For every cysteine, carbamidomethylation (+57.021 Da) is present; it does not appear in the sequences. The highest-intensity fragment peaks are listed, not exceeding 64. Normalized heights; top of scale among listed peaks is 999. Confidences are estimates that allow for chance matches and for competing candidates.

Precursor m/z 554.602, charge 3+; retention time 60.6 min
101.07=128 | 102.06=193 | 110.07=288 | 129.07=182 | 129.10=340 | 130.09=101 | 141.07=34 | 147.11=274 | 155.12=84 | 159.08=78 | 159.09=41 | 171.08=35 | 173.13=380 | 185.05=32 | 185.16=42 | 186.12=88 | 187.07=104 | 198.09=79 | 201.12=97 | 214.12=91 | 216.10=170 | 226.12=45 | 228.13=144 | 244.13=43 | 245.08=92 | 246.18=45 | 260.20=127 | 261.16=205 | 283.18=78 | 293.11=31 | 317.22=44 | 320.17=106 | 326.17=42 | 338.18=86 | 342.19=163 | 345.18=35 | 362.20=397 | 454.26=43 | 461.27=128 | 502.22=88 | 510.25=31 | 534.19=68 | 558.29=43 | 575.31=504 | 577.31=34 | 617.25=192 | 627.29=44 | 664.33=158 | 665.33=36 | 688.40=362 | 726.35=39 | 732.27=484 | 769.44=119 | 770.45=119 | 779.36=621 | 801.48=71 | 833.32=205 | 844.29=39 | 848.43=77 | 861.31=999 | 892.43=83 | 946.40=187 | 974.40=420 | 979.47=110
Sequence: RGQCDDELINVTNK
Chance of being right: 0.99
Modifications: only the fixed ones | Chemical formula: C66H112N22O26S
Matched peaks: 147.11 y1; 261.16 y2; 362.20 y3; 461.27 y4; 575.31 y5; 688.40 y6; 801.48 y7; 342.19 b3; 502.22 b4; 617.25 b5; 732.27 b6; 861.31 b7; 974.40 b8; 129.10 y1-H2O; 130.09 y1-NH3; 244.13 y2-NH3; 345.18 y3-NH3; 558.29 y5-NH3; 844.29 b7-NH3; 833.32 a7; 946.40 a8; 173.13 int. VT-CO; 186.12 int. NV-CO; 198.09 int. TN-H2O; 201.12 int. VT; 214.12 int. NV; 216.10 int. TN; 228.13 int. IN; 245.08 int. DE; 101.07 immonium Q; 102.06 immonium E

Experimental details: The digestion used trypsin. Instrument: Q Exactive.